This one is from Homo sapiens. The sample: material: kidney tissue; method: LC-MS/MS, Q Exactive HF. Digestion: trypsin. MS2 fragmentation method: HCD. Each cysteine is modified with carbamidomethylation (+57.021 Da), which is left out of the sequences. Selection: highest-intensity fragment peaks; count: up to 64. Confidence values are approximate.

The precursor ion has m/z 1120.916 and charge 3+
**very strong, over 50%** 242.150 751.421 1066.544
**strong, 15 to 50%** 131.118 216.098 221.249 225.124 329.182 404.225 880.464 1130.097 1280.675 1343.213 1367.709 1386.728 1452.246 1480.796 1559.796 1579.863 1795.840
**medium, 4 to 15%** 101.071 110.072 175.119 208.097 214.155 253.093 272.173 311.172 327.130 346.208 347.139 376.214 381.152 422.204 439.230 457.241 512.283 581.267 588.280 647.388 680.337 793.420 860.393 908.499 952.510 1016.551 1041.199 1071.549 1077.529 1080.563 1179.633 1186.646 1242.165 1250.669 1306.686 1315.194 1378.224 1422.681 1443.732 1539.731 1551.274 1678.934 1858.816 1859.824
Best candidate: LQSQMSGQQLVEQSHVVLSTLWEPHITQR picked at isotope +1 (confidence 90%)
Modified residues: none
Molecular formula: C146H235N43O46S
Explained intensity: 77%
Taxon: Homo sapiens
Order not fixed by the main ion series: L1-Q2, G7-Q8, E12-S14, P24-I26, T27-Q28
Explained peaks: {"y1+": 175.12, "y3+": 404.23, "y6+": 751.42, "y6++": 376.21, "y7+": 880.46, "y8+": 1066.54, "y9+": 1179.63, "y10+": 1280.68, "y11+": 1367.71, "y12+": 1480.80, "y13+": 1579.86, "y14+": 1678.93, "y15++": 908.50, "y18++": 1080.56, "y19++": 1130.10, "y20++": 1186.65, "y21++": 1250.67, "y23++": 1343.21, "y24++": 1386.73, "y25++": 1452.25, "y27++": 1559.80, "b2+": 242.15, "b3+": 329.18, "b4+": 457.24, "b5+": 588.28, "b8+": 860.39, "y18-H2O++": 1071.55, "y21-NH3++": 1242.17, "y24-NH3++": 1378.22, "y25-NH3++": 1443.73, "y27-NH3++": 1551.27, "b2-NH3+": 225.12, "b3-H2O+": 311.17, "b4-H2O+": 439.23, "a2+": 214.16, "internal-QS": 216.10, "internal-SQM": 347.14, "imm(Q)": 101.07, "imm(H)": 110.07}